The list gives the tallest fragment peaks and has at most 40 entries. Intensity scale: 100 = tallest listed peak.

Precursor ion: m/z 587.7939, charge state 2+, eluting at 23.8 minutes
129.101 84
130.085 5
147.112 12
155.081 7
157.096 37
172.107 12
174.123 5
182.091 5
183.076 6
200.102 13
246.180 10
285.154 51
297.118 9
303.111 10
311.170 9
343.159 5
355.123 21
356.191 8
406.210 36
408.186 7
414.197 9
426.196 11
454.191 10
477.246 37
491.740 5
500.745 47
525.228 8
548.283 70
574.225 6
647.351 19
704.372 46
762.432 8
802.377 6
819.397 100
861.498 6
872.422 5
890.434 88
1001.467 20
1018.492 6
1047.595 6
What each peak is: 129.101 [a2+], 130.085 [y1-NH3+], 147.112 [y1+], 157.096 [b2+], 172.107 [int. QA-CO], 200.102 [int. QA], 246.180 [y2+], 285.154 [b3+], 303.111 [int. AAC[Carbamidomethyl]], 343.159 [int. AN[Deamidated]GV], 356.191 [b4+], 406.210 [y3+], 414.197 [int. VQAN[Deamidated]], 454.191 [b5-NH3+], 477.246 [y4+], 548.283 [y5+], 647.351 [y6+], 704.372 [y7+], 802.377 [y8-NH3+], 819.397 [y8+], 890.434 [y9+], 1001.467 [y10-NH3+], 1018.492 [y10+]
First choice: GVQAN[Deamidated]GVAAC[Carbamidomethyl]VK - near certain, 99%
PTMs: deamidation on N5 and carbamidomethylation on C10
Chemical formula: C48H83N15O17S
Monoisotopic mass: 1173.5812 Da
Share of listed intensity explained: 80%
Bonds covered: 10 of 11
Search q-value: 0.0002
Source protein: Candidate beta-glycosidase Glycoside hydrolase family 3 (Fjoh_3389, A5FEH0)
Organism: Flavobacterium johnsoniae
Observed mass: 1173.573 Da
Order taken from the database: G1-V2

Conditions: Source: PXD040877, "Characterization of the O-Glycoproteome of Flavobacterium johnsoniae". Taxon: Flavobacterium johnsoniae UW101. Experimental condition: strain: UW101; material: soluble fraction; extract: SDS-PAGE gel bands, trypsin digest. Protease used: trypsin. Instrument for these spectra: Orbitrap Fusion Lumos.